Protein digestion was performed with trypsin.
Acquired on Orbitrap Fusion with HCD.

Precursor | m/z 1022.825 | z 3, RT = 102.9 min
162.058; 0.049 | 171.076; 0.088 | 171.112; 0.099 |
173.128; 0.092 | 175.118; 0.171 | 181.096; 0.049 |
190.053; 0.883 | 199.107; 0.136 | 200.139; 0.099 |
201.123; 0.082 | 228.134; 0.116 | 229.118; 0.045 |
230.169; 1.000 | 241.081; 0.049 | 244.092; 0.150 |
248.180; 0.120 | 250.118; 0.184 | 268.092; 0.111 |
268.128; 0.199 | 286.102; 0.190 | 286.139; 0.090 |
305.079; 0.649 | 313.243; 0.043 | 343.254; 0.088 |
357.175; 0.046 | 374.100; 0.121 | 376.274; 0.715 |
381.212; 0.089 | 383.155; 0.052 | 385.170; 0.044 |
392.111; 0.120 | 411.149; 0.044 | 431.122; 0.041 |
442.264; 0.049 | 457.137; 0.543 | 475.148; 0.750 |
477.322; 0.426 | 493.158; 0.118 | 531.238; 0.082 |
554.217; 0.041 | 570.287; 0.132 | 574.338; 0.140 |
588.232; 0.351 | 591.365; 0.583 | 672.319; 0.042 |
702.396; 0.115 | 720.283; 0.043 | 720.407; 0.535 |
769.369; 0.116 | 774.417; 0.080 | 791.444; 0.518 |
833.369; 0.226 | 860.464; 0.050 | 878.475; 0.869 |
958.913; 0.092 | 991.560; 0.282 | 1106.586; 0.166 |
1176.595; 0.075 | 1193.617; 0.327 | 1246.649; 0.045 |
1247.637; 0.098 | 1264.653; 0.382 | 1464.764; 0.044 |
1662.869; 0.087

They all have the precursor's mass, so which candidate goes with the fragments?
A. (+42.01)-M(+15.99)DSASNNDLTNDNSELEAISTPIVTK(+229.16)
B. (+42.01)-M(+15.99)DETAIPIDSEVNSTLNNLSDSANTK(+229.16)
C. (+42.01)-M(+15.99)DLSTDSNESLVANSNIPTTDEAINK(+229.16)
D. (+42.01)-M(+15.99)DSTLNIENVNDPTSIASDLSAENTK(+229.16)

Pick D, (+42.01)-M(+15.99)DSTLNIENVNDPTSIASDLSAENTK(+229.16). Matched b and y ions: 5 for A, 5 for B, 3 for C and 18 for D.

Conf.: 99%
Assignments: 162.06: a1+, 171.11: internal PT-CO, 173.13: internal SI-CO, 181.10: internal PT-H2O, 190.05: b1+, 199.11: internal PT, 200.14: internal LN-CO, 201.12: internal SI, 228.13: internal LN, 229.12: internal DL, 230.17: tag ion, 241.08: b2-CH4SO+, 244.09: internal EN, 268.13: internal PTS-H2O, 286.14: internal PTS, 305.08: b2+, 357.18: internal NIE, 374.10: b3-H2O+, 376.27: y1+, 392.11: b3+, 442.26: internal TLNI, 475.15: b4-H2O+, 477.32: y2+, 493.16: b4+, 574.34: y3-NH3+, 588.23: b5-H2O+, 591.37: y3+, 702.40: y4-H2O+, 720.28: b6+, 720.41: y4+, 769.37: b7-CH4SO+, 774.42: y5-NH3+, 791.44: y5+, 833.37: b7+, 860.46: y6-H2O+, 878.48: y6+, 991.56: y7+, 1106.59: y8+, 1176.60: y9-NH3+, 1193.62: y9+, 1246.65: y10-H2O+, 1247.64: y10-NH3+, 1264.65: y10+, 1464.76: y12+, 1662.87: y14+